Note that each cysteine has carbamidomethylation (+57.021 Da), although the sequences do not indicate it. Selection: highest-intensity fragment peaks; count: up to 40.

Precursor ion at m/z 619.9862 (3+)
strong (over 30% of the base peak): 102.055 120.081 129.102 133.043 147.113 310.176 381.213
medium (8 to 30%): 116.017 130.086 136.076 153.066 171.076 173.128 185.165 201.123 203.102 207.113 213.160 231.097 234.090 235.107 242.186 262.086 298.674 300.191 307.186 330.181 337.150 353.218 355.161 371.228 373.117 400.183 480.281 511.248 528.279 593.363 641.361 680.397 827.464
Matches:
  IKENGVCTEFSLVAYK, very strong, 99%
Modified residues: only the fixed ones; Chemical formula: C83H132N20O26S; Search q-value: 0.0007; Neutral mass: 1856.937 Da; Order taken from the database: I1-K2, N4-V6, C7-E9
Peaks accounted for: E immonium (102.055), F immonium (120.081), y1-H2O (129.102), y1-NH3 (130.086), C(cam) immonium (133.043), Y immonium (136.076), y1 (147.113), int. SL-CO (173.128), int. LV-CO (185.165), int. SL (201.123), int. TE-CO (203.102), int. FS-CO (207.113), int. LV (213.160), int. TE (231.097), int. CT-CO (234.090), int. FS (235.107), b2 (242.186), int. CT (262.086), int. SLV (300.191), y2 (310.176), b3-H2O (353.218), b3 (371.228), y3 (381.213), int. ENGV (400.183), y4 (480.281), y5 (593.363), b6 (641.361), y6 (680.397), y7 (827.464)

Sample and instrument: Sample organism: Rattus norvegicus. Conditions of this sample: method: nanoLC-MS/MS, data-dependent acquisition, label-free. The digest was prepared with trypsin.